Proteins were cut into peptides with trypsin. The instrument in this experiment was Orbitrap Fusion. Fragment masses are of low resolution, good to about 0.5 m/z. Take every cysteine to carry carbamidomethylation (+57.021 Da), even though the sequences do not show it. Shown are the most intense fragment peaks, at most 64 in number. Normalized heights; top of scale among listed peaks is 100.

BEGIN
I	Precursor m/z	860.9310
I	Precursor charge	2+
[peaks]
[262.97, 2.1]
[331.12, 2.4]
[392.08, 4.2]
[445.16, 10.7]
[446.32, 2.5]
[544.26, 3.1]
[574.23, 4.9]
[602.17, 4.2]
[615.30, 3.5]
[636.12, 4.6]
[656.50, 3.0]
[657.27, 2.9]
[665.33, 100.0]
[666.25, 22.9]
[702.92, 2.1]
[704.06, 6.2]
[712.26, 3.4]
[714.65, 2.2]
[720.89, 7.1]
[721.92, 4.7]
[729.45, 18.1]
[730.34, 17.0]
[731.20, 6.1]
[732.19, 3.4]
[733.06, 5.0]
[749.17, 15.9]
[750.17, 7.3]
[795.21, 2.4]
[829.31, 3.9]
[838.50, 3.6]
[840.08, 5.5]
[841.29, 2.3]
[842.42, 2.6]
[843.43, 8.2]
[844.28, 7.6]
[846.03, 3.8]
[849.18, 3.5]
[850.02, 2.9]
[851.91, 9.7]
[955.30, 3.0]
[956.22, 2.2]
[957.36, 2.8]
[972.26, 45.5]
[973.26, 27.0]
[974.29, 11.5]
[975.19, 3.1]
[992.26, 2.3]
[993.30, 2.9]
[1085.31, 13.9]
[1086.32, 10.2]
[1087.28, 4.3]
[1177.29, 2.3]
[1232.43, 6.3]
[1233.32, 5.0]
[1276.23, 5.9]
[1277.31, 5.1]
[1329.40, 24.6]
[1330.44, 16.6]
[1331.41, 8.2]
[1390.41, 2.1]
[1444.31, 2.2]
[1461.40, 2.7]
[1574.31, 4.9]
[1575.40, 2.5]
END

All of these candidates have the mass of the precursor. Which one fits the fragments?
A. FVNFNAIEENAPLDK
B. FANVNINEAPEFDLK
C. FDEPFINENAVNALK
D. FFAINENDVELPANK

FDEPFINENAVNALK, labeled C.

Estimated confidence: high, 99%
What each peak is:
| m/z | ion |
|---|---|
| 665.33 | y12++ |
| 972.26 | y9 |
| 973.26 | y9 isotope |
| 1329.40 | y12 |
| 729.45 | y7 or y13++ |
| 1330.44 | y12 isotope |
| 749.17 | b6 |
| 1085.31 | y10 |
| 445.16 | y4 |
| 1086.32 | y10 isotope |
| 851.91 | prec-H2O++ |
| 750.17 | b6 isotope |
| 1232.43 | y11 |
| 1276.23 | b11 |
| 1277.31 | b11 isotope |
| 1233.32 | y11 isotope |
| 636.12 | b5 |
| 392.08 | b3 |
| 846.03 | b7-NH3 |
| 615.30 | y6 |
| 712.26 | y7-NH3 |
| 544.26 | y5 |
| 955.30 | y9-NH3 |
| 1461.40 | b13 |
| 446.32 | y4 isotope |
| 331.12 | y3 |
| 992.26 | b8 |
| 1177.29 | b10 |
| 956.22 | y9-NH3 isotope |
| 1444.31 | b13-NH3 |
| 1390.41 | b12 |
| 262.97 | b2 |